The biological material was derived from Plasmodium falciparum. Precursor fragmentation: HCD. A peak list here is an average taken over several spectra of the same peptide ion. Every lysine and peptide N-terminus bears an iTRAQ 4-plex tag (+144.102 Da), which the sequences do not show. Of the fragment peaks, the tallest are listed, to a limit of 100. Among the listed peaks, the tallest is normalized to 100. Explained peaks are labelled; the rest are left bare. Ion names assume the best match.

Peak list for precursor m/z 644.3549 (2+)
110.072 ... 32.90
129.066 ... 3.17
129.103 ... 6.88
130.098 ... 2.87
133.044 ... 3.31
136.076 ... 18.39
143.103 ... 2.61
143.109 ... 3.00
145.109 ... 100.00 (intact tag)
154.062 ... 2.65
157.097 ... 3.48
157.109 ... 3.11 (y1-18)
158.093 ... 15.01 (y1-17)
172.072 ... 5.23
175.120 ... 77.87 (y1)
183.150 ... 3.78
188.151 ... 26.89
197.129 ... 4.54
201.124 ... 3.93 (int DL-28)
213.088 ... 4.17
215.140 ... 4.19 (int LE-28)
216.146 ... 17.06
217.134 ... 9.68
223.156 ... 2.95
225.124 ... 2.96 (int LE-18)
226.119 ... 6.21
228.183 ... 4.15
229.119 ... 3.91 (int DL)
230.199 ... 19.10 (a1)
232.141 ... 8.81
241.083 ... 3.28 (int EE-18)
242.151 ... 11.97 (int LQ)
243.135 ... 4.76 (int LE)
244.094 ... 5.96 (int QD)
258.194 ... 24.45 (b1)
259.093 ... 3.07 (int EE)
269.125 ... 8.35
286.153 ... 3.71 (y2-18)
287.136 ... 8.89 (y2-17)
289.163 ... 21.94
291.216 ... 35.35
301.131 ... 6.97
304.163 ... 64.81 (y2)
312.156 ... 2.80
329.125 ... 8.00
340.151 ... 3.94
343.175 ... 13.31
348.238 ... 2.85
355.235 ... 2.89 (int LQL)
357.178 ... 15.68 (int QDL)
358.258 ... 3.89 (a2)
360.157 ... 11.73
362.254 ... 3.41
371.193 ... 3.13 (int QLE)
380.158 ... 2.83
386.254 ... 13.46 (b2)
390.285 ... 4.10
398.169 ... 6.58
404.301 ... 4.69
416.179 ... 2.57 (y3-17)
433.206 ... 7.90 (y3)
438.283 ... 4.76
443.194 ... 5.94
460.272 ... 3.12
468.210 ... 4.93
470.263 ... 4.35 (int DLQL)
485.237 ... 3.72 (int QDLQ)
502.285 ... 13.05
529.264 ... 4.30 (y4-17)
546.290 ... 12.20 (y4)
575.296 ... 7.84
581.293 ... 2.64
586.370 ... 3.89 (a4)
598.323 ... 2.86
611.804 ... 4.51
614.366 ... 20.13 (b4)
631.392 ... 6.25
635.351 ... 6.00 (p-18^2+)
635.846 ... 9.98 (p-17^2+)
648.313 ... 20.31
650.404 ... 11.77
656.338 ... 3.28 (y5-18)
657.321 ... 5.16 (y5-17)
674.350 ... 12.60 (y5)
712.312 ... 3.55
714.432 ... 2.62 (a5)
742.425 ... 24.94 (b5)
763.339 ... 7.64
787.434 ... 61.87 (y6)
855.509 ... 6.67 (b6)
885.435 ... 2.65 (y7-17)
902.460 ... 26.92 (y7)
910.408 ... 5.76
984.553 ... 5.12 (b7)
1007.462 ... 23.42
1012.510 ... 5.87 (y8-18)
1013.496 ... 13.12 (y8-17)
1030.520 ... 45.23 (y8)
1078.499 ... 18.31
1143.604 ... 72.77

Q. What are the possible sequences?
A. LQDLQLEER, probability 0.99

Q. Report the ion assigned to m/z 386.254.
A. That's b2 at m/z 386.254, in other words the first 2 residues (LQ), charge 1+.